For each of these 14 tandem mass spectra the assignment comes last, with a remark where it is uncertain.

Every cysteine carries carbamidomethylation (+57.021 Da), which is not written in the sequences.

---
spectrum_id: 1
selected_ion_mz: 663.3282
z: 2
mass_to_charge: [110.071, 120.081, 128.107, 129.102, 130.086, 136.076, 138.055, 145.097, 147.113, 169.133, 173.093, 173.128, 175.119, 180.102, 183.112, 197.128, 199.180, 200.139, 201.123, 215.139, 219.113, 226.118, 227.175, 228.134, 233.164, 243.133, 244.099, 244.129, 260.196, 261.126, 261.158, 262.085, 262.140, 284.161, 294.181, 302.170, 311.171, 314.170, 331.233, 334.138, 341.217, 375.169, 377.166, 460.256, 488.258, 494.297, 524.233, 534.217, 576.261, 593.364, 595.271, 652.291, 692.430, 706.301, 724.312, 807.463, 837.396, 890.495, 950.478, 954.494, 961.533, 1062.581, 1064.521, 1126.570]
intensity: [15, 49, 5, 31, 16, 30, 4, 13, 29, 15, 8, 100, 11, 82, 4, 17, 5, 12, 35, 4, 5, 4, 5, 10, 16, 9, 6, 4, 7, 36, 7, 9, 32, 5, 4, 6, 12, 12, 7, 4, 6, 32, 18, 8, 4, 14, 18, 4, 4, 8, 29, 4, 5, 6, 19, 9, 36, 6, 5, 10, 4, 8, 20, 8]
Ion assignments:
imm F 120.081
b2 261.126
y7 837.396
b3 375.169
y2 262.140
y1-H2O 129.102
y1 147.113
y5 595.271
y9 1064.521
y6 724.312
y3 377.166
y4 524.233
b2-CH4SO 197.128
y1-NH3 130.086
internal LEA 314.170
b3-CH4SO 311.171
a4 460.256
y6-H2O 706.301
internal NIL 341.217
y8 950.478
b4 488.258
y2-H2O 244.129
internal AFD 334.138
Ranking:
#1 LM(ox)NILEAFDDK as its M+1 isotope, probability 99%
Share of listed intensity explained: 46%

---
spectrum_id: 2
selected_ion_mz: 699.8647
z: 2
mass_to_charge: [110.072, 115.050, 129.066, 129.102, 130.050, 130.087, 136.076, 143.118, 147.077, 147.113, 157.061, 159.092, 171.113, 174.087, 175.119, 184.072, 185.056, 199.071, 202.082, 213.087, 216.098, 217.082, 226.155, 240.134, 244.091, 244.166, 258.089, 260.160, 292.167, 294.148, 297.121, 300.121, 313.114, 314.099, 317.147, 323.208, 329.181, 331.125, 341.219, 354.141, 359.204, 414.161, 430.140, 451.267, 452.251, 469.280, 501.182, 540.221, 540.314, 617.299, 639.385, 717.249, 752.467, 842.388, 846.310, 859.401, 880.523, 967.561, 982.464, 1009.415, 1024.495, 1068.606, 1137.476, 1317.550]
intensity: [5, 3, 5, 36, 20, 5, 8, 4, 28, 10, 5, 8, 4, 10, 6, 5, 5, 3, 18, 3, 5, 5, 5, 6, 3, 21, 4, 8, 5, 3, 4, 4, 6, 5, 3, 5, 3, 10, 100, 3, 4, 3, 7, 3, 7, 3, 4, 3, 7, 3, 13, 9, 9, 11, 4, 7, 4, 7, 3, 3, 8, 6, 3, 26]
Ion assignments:
y3 341.219
y1-H2O 129.102
y2 244.166
b2 202.082
y6 639.385
b8-NH3 842.388
a2 174.087
b3 331.125
y1 147.113
y7 752.467
y4-NH3 452.251
y5 540.314
y9 967.561
b3-H2O 313.114
y10 1068.606
b2-NH3 185.056
internal SQ 216.098
b3-NH3 314.099
b2-H2O 184.072
internal SE 217.082
y1-NH3 130.087
y2-H2O 226.155
y3-H2O 323.208
y8 880.523
internal VA 171.113
internal VA-CO 143.118
internal SE-H2O 199.071
internal TSQ 317.147
internal SQI 329.181
y4-H2O 451.267
y4 469.280
b4-H2O 414.161
Ranking:
#1 NSETSQIVAQPPK, probability 75%

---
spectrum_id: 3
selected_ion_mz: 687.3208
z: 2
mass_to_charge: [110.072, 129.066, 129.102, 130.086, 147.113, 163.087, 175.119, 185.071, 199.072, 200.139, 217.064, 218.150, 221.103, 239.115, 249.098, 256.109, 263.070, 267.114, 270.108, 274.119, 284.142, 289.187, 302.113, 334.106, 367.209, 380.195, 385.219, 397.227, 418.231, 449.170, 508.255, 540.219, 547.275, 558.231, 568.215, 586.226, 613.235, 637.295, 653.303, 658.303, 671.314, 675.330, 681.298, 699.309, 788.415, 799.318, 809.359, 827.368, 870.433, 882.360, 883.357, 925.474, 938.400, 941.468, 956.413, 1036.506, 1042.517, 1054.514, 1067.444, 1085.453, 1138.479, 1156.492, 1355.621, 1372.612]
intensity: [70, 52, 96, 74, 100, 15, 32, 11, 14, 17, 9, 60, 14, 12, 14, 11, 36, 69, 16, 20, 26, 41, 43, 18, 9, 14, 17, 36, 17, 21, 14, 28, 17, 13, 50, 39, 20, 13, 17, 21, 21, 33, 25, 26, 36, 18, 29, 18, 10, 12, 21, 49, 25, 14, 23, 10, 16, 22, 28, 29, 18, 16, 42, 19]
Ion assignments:
y1 147.113
y1-H2O 129.102
y1-NH3 130.086
imm H 110.072
y2 218.150
b4-H2O 568.215
y8 925.474
b2-H2O 302.113
y3 289.187
b4 586.226
y7 788.415
y6 675.330
b8 1085.453
b6-H2O 809.359
b8-H2O 1067.444
b5 699.309
b5-H2O 681.298
b7-H2O 938.400
b7 956.413
y9 1054.514
b3 449.170
y6-NH3 658.303
a5 671.314
b9-H2O 1138.479
b6 827.368
y4 418.231
y2-H2O 200.139
y5 547.275
b9 1156.492
internal EHI 380.195
internal EHIQ 508.255
a4 558.231
y9-H2O 1036.506
Ranking:
#1 EW(kyn)EHIQEEAAK, probability 90%
Share of listed intensity explained: 63%

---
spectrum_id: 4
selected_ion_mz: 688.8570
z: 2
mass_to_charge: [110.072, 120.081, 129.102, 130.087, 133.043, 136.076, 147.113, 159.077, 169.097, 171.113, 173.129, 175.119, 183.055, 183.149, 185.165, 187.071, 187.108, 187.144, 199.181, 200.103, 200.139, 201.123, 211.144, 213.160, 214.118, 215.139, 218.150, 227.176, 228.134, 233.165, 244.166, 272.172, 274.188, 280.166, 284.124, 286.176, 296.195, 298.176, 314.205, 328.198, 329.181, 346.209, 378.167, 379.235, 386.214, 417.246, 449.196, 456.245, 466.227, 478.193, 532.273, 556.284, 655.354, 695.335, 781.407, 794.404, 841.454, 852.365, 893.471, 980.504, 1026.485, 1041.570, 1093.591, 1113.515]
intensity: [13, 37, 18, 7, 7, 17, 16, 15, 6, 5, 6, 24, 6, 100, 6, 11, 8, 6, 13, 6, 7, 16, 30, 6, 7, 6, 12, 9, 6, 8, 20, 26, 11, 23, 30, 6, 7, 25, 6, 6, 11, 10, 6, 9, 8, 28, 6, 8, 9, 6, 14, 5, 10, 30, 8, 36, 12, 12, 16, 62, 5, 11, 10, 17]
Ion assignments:
y9 980.504
y7 794.404
b3 284.124
y6 695.335
y4 417.246
internal PIS 298.176
internal PIS-H2O 280.166
y1-H2O 129.102
imm Y 136.076
y2-NH3 201.123
y1 147.113
y8 893.471
a2 159.077
y5 532.273
y2 218.150
b2 187.071
y3-NH3 329.181
y10 1093.591
y3 346.209
b5-H2O 466.227
y1-NH3 130.087
y2-H2O 200.139
internal SVV 286.176
internal VYD 378.167
internal YDAQ 478.193
y3-H2O 328.198
Ranking:
#1 DAPISVVYDAQAK, probability 99%
Share of listed intensity explained: 47%

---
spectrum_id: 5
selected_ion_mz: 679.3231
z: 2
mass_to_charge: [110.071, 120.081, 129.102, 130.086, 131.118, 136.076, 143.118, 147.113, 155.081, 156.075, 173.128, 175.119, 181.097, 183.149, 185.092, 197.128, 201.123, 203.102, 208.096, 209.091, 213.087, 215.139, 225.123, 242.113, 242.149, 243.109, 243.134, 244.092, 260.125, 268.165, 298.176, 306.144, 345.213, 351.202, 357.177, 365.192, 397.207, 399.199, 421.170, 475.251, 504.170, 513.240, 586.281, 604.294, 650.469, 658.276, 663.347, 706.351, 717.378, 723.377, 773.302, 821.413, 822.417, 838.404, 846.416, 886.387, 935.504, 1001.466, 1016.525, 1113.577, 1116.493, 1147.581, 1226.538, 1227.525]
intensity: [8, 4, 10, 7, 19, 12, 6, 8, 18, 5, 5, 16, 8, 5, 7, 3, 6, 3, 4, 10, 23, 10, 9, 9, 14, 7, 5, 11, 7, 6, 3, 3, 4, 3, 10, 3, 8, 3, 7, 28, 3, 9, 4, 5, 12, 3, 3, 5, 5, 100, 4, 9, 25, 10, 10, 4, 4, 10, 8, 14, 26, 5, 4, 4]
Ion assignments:
y7 723.377
y10 1116.493
y1 175.119
b2 242.149
imm Y 136.076
b3 357.177
y8 838.404
y9 1001.466
b2-NH3 225.123
y5 513.240
y7-NH3 706.351
y11-NH3 1227.525
y11-H2O 1226.538
internal PIS 298.176
Ranking:
#1 IQDYDPISD(-h2o)GPR, probability 80%
#2 IQDYDPIS(-h2o)DGPR, probability 5%

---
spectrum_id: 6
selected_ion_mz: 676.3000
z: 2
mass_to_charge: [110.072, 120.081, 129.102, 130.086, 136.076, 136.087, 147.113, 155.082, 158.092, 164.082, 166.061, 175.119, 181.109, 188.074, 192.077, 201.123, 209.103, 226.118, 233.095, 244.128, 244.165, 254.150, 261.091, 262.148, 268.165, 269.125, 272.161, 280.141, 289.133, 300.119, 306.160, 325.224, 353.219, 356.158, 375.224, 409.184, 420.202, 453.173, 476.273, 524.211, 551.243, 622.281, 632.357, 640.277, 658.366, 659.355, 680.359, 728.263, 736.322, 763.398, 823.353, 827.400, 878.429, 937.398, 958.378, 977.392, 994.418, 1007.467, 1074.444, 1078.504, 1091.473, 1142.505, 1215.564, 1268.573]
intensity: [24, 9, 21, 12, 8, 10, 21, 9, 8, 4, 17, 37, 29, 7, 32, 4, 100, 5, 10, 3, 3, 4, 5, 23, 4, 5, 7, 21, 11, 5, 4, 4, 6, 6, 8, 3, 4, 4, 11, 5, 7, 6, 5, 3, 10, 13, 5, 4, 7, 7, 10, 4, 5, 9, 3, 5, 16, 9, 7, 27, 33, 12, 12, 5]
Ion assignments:
b2 209.103
a2 181.109
y10-CH4SO 1078.504
imm H 110.072
y1 147.113
b3 280.141
y1-H2O 129.102
y11-CH4SO 1215.564
y1-NH3 130.086
y10 1142.505
y4 476.273
y9-CH4SO 1007.467
imm F 120.081
y3 375.224
y7-CH4SO 763.398
y8-CH4SO 878.429
b5 524.211
y6 680.359
internal HAED 453.173
y7 827.400
b7 728.263
b9-H2O 958.378
b4 409.184
y2-H2O 244.128
y11^2+ 640.277
Ranking:
#1 AHAEDM(ox)GFTLDK as its M+1 isotope, probability 90%
Share of listed intensity explained: 49%

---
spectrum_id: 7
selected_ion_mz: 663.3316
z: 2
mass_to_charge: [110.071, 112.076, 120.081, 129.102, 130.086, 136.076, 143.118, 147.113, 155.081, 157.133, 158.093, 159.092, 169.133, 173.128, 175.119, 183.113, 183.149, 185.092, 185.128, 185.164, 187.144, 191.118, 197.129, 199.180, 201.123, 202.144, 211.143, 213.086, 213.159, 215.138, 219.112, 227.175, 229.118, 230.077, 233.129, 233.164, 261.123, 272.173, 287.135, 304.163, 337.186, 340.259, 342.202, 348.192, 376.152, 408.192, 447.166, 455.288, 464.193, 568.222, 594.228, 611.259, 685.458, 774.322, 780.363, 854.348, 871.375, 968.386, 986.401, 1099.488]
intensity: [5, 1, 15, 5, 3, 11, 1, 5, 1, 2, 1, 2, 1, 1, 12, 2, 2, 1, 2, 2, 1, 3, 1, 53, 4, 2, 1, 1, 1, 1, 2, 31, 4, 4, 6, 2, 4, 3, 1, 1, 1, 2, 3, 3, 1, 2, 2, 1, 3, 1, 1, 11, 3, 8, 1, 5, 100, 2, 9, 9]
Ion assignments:
y6 871.375
a2 199.180
b2 227.175
imm F 120.081
y1 175.119
y4 611.259
imm Y 136.076
y7 986.401
y8 1099.488
y5 774.322
internal PY-CO 233.129
y6-NH3 854.348
internal PY 261.123
internal LD-CO 201.123
internal LD 229.118
y3 464.193
internal LLD 342.202
y3-NH3 447.166
internal PYF 408.192
y7-H2O 968.386
b3 340.259
y2 304.163
internal DP 213.086
y1-NH3 158.093
y4-NH3 594.228
internal PYFC 568.222
internal DP-CO 185.092
y2-NH3 287.135
b4 455.288
internal DPY 376.152
Ranking:
#1 LLLDPYFCER, probability 99%
Share of listed intensity explained: 83%
Specificity: one end was not made by the enzyme

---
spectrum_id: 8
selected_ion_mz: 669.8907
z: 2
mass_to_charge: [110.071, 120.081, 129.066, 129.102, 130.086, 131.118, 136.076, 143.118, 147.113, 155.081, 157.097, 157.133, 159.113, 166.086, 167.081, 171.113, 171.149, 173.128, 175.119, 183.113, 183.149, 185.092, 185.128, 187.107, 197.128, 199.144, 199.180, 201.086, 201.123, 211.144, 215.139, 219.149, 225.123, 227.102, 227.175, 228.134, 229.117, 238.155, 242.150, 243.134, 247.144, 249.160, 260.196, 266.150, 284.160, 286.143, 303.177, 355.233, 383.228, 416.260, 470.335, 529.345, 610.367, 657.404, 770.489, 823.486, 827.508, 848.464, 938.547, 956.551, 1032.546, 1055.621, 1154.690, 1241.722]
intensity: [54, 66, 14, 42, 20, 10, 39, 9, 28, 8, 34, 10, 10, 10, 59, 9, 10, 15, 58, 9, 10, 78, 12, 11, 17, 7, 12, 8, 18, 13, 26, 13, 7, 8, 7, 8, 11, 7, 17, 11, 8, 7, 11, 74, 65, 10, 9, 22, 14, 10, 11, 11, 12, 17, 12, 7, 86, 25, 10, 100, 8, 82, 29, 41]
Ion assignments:
y8 956.551
y7 827.508
y9 1055.621
b2 185.092
b3-H2O 266.150
b3 284.160
b2-H2O 167.081
y1 175.119
y11 1241.722
a2 157.097
y10 1154.690
a4 355.233
internal VE-CO 201.123
y5 657.404
internal LQ 242.150
b4 383.228
internal LL-CO 199.180
y6 770.489
internal SV 187.107
y4 529.345
internal VE 229.117
internal SV-CO 159.113
y8-H2O 938.547
y3 416.260
internal VV-CO 171.149
internal GL 171.113
internal GL-CO 143.118
y2 303.177
internal LL 227.175
internal VV 199.144
Ranking:
#1 PSVVEGLQLLQR, probability 99%
Share of listed intensity explained: 62%

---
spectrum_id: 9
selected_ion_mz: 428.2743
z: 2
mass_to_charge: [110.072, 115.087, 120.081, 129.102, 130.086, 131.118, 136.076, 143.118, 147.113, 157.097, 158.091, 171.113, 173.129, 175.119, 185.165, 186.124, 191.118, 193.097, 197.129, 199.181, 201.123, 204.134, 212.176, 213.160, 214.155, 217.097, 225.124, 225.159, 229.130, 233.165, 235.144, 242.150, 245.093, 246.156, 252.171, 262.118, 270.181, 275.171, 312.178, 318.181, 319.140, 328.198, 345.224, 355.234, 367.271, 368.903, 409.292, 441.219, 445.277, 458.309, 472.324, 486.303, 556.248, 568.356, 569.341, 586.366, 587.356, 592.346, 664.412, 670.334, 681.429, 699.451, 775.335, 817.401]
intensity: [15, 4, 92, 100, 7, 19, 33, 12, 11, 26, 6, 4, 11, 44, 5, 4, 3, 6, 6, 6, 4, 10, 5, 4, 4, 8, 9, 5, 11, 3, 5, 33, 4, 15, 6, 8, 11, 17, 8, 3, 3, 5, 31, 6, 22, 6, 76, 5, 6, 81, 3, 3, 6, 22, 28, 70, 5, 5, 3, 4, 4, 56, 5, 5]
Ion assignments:
a2 129.102
y4 458.309
y5 586.366
y6 699.451
y1 175.119
internal LQ 242.150
y3 345.224
y5-NH3 569.341
b2 157.097
y2 246.156
internal VA-CO 143.118
y2-NH3 229.130
b3 270.181
b3-H2O 252.171
y1-NH3 158.091
internal LQL 355.234
internal VL-CO 185.165
y3-NH3 328.198
b7 681.429
internal VA 171.113
internal LQ-CO 214.155
internal VL 213.160
Ranking:
#1 GVLQLVAR, probability 99%
Share of listed intensity explained: 54%

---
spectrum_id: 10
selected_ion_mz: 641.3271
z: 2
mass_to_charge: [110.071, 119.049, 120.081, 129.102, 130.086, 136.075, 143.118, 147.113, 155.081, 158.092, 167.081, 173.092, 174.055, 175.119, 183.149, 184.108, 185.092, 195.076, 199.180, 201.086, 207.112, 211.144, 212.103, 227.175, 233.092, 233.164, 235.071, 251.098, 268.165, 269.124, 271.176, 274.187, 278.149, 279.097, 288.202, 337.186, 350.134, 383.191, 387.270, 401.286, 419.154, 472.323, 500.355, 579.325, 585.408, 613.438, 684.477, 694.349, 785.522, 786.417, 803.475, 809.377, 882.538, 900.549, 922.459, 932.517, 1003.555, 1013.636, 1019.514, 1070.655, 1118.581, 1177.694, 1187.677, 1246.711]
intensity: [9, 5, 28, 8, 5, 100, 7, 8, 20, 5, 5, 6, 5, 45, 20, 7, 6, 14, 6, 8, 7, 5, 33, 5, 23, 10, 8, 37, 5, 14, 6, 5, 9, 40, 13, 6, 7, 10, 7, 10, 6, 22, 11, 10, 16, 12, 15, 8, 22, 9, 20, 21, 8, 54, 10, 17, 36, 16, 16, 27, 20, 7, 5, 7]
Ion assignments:
imm Y 136.075
y1 175.119
b2 279.097
y8 1003.555
y4 472.323
y6 803.475
y9 1118.581
y7 932.517
y5 585.408
y2 288.202
y3 401.286
internal AE 201.086
b3 350.134
y2-NH3 271.176
internal AE-CO 173.092
internal IL-CO 199.180
internal AEW(diox) 419.154
internal IL 227.175
y1-NH3 158.092
Ranking:
#1 YDAEW(diox)LAILR, probability 90%
Share of listed intensity explained: 40%

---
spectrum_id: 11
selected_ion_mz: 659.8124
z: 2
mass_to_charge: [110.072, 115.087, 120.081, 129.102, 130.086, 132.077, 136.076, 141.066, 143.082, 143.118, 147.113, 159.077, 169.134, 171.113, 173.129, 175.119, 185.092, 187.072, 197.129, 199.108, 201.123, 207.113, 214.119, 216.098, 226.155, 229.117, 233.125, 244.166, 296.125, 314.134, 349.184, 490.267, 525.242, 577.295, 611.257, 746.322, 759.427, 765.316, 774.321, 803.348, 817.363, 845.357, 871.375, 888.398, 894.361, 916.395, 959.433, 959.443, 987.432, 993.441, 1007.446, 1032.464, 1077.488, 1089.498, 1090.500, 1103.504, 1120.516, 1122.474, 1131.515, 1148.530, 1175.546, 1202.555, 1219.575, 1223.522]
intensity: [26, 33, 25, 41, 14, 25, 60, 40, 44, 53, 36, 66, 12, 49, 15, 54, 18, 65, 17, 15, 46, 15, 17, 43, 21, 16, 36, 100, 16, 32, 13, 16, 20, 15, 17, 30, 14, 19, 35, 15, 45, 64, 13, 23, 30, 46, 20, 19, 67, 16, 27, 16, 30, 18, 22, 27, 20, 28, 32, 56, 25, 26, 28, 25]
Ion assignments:
y2 244.166
a2 159.077
b2 187.072
y1-H2O 129.102
y1 147.113
y2-H2O 226.155
y1-NH3 130.086
y7 759.427
Ranking:
#1 GEEDGATDLSVPK as its M+1 isotope, probability 75%

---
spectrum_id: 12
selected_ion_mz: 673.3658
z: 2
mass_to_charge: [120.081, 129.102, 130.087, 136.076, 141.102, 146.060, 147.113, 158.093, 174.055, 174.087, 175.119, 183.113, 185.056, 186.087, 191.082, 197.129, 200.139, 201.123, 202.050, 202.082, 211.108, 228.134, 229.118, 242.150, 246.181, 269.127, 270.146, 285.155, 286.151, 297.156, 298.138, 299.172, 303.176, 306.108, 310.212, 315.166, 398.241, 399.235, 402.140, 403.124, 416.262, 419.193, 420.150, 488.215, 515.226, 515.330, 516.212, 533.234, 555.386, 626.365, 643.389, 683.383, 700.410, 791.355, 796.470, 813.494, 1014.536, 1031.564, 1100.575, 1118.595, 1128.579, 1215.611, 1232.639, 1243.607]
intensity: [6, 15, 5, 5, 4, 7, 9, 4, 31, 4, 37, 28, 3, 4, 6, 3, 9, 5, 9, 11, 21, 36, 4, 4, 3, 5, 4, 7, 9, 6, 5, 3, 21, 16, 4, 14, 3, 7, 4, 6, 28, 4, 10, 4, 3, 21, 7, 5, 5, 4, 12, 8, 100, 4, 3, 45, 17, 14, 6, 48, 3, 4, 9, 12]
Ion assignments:
y6 700.410
y9 1118.595
y7 813.494
y1 175.119
b2 228.134
y3 416.262
y2 303.176
y4 515.330
b2-NH3 211.108
y8-NH3 1014.536
internal SW(diox) 306.108
y8 1031.564
b3 315.166
y5 643.389
internal NS 202.082
internal NSW(diox) 420.150
y2-NH3 286.151
y10 1232.639
a2 200.139
y6-NH3 683.383
b4-NH3 516.212
y3-NH3 399.235
internal GQV 285.155
b3-H2O 297.156
y9-H2O 1100.575
b3-NH3 298.138
b4 533.234
internal GQ 186.087
internal NS-CO 174.087
y10-NH3 1215.611
internal NSW(diox)-H2O 402.140
y1-NH3 158.093
internal SW(diox)L 419.193
internal LQ 242.150
y5-NH3 626.365
internal LGQ 299.172
internal LGQV 398.241
y7-NH3 796.470
b4-H2O 515.226
Ranking:
#1 LNSW(diox)LGQVLQR, probability 90%
Share of listed intensity explained: 75%

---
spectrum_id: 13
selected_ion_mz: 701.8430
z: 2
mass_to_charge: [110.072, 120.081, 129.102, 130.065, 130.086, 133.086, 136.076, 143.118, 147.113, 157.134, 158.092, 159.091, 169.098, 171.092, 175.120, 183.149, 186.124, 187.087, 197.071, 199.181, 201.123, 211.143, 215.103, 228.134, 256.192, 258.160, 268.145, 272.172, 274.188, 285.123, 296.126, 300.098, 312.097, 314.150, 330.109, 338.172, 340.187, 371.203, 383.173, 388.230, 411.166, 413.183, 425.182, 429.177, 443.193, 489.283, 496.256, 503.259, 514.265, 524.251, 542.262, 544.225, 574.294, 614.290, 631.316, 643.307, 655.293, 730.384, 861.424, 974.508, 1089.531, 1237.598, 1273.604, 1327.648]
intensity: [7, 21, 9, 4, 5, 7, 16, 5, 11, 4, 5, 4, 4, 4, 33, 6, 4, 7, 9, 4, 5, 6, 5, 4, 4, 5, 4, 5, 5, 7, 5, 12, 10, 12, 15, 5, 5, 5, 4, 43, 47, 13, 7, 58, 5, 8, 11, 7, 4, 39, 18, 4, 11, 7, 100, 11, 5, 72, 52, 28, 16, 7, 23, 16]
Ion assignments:
y6 631.316
y7 730.384
b3 429.177
y8 861.424
b3-H2O 411.166
y3 388.230
b4-H2O 524.251
y1 175.120
y9 974.508
b4 542.262
y10 1089.531
b2 314.150
y5 574.294
y4 503.259
y6-NH3 614.290
y3-NH3 371.203
b5-H2O 655.293
y1-NH3 158.092
y2 274.188
imm W 159.091
internal VGA 228.134
a4 514.265
Ranking:
#1 (fo)-VWDLMVGADNVR, probability 85%
Share of listed intensity explained: 63%

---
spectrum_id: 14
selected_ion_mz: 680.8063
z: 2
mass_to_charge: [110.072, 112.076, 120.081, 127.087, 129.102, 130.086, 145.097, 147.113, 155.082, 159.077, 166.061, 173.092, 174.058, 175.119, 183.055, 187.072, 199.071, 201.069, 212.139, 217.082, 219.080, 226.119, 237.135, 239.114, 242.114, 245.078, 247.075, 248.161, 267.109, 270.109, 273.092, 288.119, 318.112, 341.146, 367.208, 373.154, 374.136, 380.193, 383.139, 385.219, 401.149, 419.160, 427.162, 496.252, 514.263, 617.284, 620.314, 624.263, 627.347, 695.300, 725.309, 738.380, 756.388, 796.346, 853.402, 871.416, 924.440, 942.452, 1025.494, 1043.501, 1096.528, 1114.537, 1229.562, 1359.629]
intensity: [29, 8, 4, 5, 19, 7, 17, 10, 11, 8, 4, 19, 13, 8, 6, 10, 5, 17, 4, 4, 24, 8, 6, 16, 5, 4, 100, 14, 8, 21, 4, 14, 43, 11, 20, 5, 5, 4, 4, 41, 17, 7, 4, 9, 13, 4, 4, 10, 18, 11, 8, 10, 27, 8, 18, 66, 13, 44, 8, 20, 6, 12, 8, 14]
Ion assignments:
b2 247.075
y7 871.416
y8 942.452
b3 318.112
y3 385.219
imm H 110.072
y6 756.388
a2 219.080
internal DAT-H2O 270.109
y9 1043.501
y3-H2O 367.208
internal AT 173.092
y1-H2O 129.102
y5 627.347
y7-H2O 853.402
internal AT-CO 145.097
b4-H2O 401.149
internal HT 239.114
internal DAT 288.119
y2 248.161
y8-H2O 924.440
y4 514.263
y10 1114.537
internal AT-H2O 155.082
y6-H2O 738.380
y1 147.113
internal DA 187.072
y4-H2O 496.252
y9-H2O 1025.494
y11 1229.562
internal DA-CO 159.077
internal EH 267.109
y1-NH3 130.086
b4 419.160
y10-H2O 1096.528
internal LEH 380.193
internal N(deam)E-CO 217.082
internal N(deam)E 245.078
Ranking:
#1 MDATAN(deam)ELEHTK, probability 99%
Share of listed intensity explained: 80%

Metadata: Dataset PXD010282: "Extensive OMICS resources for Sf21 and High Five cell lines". The study covers Spodoptera frugiperda and Trichoplusia ni. The proteins had been digested by trypsin. Charge deconvolution was applied to those fragments whose charge was readable.